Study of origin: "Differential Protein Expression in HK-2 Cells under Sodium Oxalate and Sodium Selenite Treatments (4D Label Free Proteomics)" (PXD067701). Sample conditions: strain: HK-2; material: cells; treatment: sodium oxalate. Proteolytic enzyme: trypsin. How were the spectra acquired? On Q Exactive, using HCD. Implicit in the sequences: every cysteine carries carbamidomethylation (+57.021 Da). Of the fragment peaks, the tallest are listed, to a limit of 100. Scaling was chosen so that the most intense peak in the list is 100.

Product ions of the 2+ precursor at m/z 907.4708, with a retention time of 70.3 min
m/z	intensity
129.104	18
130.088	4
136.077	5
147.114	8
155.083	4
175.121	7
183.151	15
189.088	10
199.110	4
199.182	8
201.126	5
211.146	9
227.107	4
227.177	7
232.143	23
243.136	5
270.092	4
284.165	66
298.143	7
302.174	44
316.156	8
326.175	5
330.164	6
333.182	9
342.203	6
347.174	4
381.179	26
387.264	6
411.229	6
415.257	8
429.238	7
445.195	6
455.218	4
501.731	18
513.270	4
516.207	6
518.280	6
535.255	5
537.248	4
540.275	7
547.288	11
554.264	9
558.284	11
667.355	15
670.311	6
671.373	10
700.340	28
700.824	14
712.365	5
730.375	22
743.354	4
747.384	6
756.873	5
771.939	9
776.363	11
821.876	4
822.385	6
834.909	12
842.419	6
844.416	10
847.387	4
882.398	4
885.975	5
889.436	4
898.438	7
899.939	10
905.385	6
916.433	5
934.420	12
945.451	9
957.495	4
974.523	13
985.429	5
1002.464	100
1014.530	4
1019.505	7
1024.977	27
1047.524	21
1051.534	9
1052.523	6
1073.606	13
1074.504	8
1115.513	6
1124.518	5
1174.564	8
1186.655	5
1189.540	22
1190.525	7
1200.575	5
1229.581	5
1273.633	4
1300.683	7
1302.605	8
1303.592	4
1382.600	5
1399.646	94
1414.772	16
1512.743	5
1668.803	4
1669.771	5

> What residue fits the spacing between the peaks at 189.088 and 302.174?
A gap of 113.086 fits leucine or isoleucine (L/I), residue mass 113.084.

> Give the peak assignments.
129.104 = y1-H2O, 130.088 = y1-NH3, 147.114 = y1, 189.088 = b2, 284.165 = b3-H2O, 302.174 = b3, 326.175 = internal PID, 387.264 = a4, 415.257 = b4, 455.218 = internal PIDE, 518.280 = y4, 670.311 = internal PIDETN, 700.340 = y12 2+, 712.365 = y6-H2O, 730.375 = y6, 756.873 = y13 2+, 844.416 = y7, 898.438 = prec-H2O 2+, 945.451 = y8, 1074.504 = y9, 1189.540 = y10, 1302.605 = y11, 1399.646 = y12, 1512.743 = y13

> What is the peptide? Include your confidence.
TSLLPIDETNPDLEEK (confident)

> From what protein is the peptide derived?
Activating transcription factor 7-interacting protein 1 (ATF7IP, Q6VMQ6), residues 455 to 470.

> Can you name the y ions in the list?
y1, y4, y6, y7, y8, y9, y10, y11, y12 and y13.

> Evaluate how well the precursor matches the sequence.
+15.3 ppm, based on a calculated m/z of 907.4569.

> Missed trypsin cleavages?
The peptide contains none.